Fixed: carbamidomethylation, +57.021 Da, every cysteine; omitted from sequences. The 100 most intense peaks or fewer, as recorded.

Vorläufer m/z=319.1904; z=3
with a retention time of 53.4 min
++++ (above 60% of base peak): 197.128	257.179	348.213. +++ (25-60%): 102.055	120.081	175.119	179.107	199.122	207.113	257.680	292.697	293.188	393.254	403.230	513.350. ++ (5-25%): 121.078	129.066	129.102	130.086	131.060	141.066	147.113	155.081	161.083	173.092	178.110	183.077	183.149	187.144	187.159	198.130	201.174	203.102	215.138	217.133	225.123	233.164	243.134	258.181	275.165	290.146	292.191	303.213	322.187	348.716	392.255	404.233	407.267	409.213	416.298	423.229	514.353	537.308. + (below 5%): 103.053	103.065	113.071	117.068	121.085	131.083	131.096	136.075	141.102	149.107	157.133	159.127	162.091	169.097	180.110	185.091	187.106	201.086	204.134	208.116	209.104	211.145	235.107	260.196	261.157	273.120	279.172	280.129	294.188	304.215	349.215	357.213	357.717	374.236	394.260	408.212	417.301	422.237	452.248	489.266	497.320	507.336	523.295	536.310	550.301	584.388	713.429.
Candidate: ELEAPLKR
Estimated confidence: 0.99
Modified residues: none | Elemental formula: C42H74N12O13 | Precursor mass error: -0.5 ppm | Matched intensity: 37% | Bonds covered: 6 of 7 | Protein's organism: Physcomitrium patens
Peak assignments:
102.055: a1
175.119: y1
215.138: a2
225.123: b2-H2O
243.134: b2
257.179: y4++
257.680: y4++ isotope
258.181: y4++ 2nd isotope
292.697: y5++
303.213: y2
304.215: y2 isotope
348.213: y6-H2O++
348.716: y6-H2O++ isotope
349.215: y6-H2O++ 2nd isotope
416.298: y3
417.301: y3 isotope
513.350: y4
514.353: y4 isotope
584.388: y5
713.429: y6

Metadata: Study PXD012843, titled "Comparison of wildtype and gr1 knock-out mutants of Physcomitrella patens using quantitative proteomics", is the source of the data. Organism(s): Physcomitrium patens. The sample: material: protonema; treatment: high light; time: 1 h; mixed genotypes: wild type background (plastid roGFP2 sensor line) and gr1 knockout. Protein cleavage by trypsin. Fragment spectra were generated by HCD and measured on Q Exactive.